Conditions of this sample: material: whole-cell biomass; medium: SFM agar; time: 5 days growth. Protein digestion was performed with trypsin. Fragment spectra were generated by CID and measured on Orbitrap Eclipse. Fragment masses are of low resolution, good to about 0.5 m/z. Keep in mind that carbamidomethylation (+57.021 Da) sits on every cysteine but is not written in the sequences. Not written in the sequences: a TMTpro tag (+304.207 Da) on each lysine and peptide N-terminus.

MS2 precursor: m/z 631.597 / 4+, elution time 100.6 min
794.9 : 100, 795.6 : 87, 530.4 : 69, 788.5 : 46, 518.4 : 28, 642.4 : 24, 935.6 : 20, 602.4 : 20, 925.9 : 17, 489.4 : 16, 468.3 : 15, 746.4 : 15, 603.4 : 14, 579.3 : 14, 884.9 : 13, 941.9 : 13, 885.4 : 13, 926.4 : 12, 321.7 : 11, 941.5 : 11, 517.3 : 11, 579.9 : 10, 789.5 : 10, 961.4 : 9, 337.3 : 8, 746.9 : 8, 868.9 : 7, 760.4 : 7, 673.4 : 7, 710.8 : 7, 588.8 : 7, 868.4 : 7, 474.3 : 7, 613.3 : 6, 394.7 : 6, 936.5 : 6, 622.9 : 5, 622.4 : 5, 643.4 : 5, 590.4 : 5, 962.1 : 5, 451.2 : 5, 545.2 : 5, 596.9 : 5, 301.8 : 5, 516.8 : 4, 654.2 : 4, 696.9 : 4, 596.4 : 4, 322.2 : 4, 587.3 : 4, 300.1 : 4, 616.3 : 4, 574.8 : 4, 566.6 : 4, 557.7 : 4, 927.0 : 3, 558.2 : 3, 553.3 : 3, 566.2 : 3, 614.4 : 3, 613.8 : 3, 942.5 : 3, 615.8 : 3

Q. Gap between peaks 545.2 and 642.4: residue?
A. The gap is 97.2, which matches proline (P), residue mass 97.1.

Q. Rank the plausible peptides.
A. AILADFPVVDGHNDLPWALR
Certainty: near certain, 99%

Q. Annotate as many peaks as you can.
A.
321.7: y5++
337.3: b4++
489.4: b2
530.4: y14+++
545.2: y4
579.3: y15+++
602.4: b3
642.4: y5
643.4: y5 13C
696.9: y12++
746.4: y13++
788.5: b5
789.5: b5 13C
794.9: y14++
884.9: b14++
925.9: y16++
935.6: b6
936.5: b6 13C
941.9: b15++
961.4: y17++

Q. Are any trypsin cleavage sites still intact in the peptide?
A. No missed sites.